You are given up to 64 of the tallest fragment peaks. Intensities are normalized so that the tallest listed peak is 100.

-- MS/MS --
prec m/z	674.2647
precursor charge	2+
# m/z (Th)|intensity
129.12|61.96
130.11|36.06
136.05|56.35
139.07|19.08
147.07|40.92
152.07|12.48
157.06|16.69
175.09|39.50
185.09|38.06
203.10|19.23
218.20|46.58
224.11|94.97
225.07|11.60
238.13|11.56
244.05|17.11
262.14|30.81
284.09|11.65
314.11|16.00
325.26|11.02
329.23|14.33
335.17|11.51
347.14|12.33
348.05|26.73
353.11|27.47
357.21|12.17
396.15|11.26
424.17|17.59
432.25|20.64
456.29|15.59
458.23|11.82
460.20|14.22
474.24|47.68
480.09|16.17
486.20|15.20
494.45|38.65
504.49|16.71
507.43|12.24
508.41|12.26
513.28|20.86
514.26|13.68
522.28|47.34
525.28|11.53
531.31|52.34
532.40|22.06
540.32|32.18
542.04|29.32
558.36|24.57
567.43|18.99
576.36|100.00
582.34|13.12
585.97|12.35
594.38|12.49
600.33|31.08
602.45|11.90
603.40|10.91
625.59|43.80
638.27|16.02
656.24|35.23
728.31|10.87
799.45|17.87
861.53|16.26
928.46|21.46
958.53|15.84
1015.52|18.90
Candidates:
1. S[Phospho]PGEAKS[Phospho]PSEAK	high, 98%
Modifications: phosphorylation on S1 and phosphorylation on S7; Formula: C49H84N14O26P2; Theoretical neutral mass: 1346.5156 Da; Precursor mass error: -0.6 ppm; Share of listed intensity explained: 36%; Bonds covered: 5 of 11; Order not shown by the fragments: S1-A5, K6-S7, P8-S9
Matched peaks:
| m/z | ion |
|---|---|
| 147.07 | y1 |
| 218.20 | y2 |
| 347.14 | y3 |
| 531.31 | y5 |
| 522.28 | b5 |
| 129.12 | y1-H2O |
| 329.23 | y3-H2O |
| 513.28 | y5-H2O |
| 600.33 | y6-H3PO4 |
| 728.31 | y7-H3PO4 |
| 799.45 | y8-H3PO4 |
| 928.46 | y9-H3PO4 |
| 224.11 | b3-H3PO4 |
| 353.11 | b4-H3PO4 |
| 424.17 | b5-H3PO4 |
| 625.59 | precursor-H3PO4²⁺ |
| 532.40 | y5 M+1 |

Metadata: The sample was sourced from Mus musculus. Instrument | Orbitrap Fusion Lumos. Fragment tolerance: 0.5 m/z.